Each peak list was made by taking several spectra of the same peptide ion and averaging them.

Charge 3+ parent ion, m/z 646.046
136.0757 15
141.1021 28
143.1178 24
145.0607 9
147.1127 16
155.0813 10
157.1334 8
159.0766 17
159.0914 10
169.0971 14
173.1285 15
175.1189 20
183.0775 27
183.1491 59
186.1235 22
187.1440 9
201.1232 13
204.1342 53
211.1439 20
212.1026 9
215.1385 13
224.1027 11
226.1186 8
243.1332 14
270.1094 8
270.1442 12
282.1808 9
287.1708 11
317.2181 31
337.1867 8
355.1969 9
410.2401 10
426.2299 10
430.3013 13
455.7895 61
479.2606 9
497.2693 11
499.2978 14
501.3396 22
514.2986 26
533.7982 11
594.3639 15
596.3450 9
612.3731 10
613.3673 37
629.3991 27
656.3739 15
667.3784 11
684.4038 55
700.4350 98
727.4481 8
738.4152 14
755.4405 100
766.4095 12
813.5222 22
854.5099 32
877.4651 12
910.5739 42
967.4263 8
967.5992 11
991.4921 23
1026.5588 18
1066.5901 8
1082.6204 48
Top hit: GVTK[+58.0055]AVAAVNGPIAQALIGK
Chance of being right: 0.99
Mods: carboxymethylation on K4 | Taxon: Escherichia coli
Ions assigned:
ion	m/z
y7	700.4350
y9 2+	455.7895
y2	204.1342
y9	910.5739
y3	317.2181
y6	629.3991
y8	813.5222
y5	501.3396
y2-H2O	186.1235
b11	1026.5588
y1	147.1127
int. PIAQAL	594.3639
b8-H2O	738.4152
y4	430.3013
b7-H2O	667.3784
y10	967.5992
b5-H2O	497.2693
y6-NH3	612.3731
b4-H2O	426.2299
int. PIAQ	410.2401
b6-H2O	596.3450
int. PIA	282.1808

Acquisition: Derived from Escherichia coli. Dissociation method: HCD.